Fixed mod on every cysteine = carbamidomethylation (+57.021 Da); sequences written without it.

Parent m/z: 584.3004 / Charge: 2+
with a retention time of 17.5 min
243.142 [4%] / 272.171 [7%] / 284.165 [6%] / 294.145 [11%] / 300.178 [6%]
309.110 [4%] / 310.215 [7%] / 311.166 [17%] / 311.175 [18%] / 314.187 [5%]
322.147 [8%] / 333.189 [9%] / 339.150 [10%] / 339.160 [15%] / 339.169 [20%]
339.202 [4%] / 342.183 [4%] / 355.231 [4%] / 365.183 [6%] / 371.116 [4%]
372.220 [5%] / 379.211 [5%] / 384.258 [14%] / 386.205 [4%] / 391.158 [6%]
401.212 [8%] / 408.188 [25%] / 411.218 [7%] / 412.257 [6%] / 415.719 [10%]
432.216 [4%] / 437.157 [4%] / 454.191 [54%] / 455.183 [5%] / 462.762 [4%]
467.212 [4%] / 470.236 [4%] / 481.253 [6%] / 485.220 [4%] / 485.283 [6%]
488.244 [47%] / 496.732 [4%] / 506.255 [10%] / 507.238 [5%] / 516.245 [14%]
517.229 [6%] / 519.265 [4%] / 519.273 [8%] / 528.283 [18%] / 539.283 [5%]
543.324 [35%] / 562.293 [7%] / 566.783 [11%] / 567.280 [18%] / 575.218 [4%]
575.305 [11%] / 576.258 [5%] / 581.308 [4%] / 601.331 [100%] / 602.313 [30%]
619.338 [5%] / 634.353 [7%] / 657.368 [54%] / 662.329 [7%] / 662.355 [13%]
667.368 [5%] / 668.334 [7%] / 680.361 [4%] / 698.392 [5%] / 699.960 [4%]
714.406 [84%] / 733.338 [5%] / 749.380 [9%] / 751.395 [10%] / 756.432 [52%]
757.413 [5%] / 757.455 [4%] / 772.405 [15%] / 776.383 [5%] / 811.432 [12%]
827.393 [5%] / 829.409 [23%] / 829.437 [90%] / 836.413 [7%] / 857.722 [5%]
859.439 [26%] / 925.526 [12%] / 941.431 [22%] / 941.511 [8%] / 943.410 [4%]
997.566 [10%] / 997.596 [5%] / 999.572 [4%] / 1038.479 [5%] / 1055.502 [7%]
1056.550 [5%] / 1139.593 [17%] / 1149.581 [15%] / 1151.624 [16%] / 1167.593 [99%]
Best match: HCRLLPESR
Posterior probability: 0.65
Precursor neutral mass: 1166.586 Da
Identified fragments:
488.24 y4
601.33 y5
714.41 y6
454.19 b3
567.28 b4
680.36 b5
470.24 y4-H2O
662.36 b5-H2O
539.28 a4
575.31 precursor-H2O++
1167.59 precursor
Likely also present: VAAGLVNPLTGR (2+), giving y5 543.32, y6 657.37, y7 756.43, y10 997.57

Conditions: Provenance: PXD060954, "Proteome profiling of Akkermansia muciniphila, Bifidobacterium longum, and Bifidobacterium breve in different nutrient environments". organism=Akkermansia muciniphila ATCC BAA-835. Conditions of this sample: strain: ATCC BAA-835; treatment: monoculture; medium: BHI base medium; material: cell pellet; time: 24 h. Digested with trypsin. Which instrument? timsTOF Pro.